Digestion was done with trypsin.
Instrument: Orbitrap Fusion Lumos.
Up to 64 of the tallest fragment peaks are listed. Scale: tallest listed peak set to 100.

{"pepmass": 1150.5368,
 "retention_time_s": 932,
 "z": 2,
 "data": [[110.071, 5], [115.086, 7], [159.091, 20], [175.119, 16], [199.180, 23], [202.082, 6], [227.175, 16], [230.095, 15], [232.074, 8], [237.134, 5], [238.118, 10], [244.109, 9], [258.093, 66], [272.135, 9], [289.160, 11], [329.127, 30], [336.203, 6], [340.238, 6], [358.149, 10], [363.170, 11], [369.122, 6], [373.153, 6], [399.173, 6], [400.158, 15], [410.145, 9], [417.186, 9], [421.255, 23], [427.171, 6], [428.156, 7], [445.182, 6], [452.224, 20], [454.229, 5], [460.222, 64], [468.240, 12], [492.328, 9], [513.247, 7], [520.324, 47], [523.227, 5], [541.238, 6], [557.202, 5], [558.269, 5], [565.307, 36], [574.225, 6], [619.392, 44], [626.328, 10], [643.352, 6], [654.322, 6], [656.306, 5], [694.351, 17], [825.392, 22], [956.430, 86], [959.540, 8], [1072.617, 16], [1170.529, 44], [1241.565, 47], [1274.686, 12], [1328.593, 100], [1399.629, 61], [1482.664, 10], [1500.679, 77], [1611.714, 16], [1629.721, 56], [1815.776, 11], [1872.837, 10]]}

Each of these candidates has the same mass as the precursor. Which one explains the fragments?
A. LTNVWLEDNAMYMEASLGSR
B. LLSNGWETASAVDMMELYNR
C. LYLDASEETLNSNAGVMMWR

B. Matched b and y ions stand at 2 for A, 15 for B and 1 for C.

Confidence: confident
Peak assignments: 1328.593 [y11]; 956.430 [y7]; 1500.679 [y13]; 1399.629 [y12]; 1629.721 [y14]; 1241.565 [y10]; 1170.529 [y9]; 565.307 [y4]; 199.180 [a2]; 825.392 [y6]; 452.224 [y3]; 159.091 [imm(W)]; 694.351 [y5]; 227.175 [b2]; 175.119 [y1]; 1611.714 [y14-H2O]; 468.240 [b5-NH3]; 289.160 [y2]; 358.149 [int. NGW]; 1482.664 [y13-H2O]; 1872.837 [y16]; 244.109 [int. GW]; 272.135 [y2-NH3]; 202.082 [int. SN]; 373.153 [int. GWE]; 445.182 [int. SNGW]; 654.322 [b6-NH3]